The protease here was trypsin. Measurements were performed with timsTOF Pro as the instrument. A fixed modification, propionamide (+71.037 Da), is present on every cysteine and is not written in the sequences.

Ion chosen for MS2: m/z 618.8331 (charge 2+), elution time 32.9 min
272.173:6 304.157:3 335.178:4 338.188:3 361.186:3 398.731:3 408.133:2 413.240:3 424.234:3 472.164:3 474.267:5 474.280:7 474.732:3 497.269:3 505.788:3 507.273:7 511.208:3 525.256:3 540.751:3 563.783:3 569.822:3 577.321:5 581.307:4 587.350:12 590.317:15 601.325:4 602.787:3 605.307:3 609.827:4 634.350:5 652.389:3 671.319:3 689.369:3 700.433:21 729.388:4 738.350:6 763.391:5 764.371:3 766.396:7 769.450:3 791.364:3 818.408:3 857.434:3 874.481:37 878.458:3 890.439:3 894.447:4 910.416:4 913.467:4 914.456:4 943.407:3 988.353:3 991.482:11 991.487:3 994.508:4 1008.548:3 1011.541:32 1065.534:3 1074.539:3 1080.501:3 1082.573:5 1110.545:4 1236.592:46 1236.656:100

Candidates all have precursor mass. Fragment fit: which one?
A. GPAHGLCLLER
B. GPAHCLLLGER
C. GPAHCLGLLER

Option B: GPAHCLLLGER. In terms of matched b and y ions, the counts are 5 for A, 10 for B and 7 for C.

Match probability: 0.99
Ion assignments:
304.16,y2
361.19,y3
413.24,int LLGE
474.27,y4
497.27,y8-H2O++
581.31,y10-H2O++
587.35,y5
590.32,y10++
609.83,precursor-H2O++
700.43,y6
763.39,b7
874.48,y7
994.51,y8-NH3
1011.54,y8
1082.57,y9
1236.66,precursor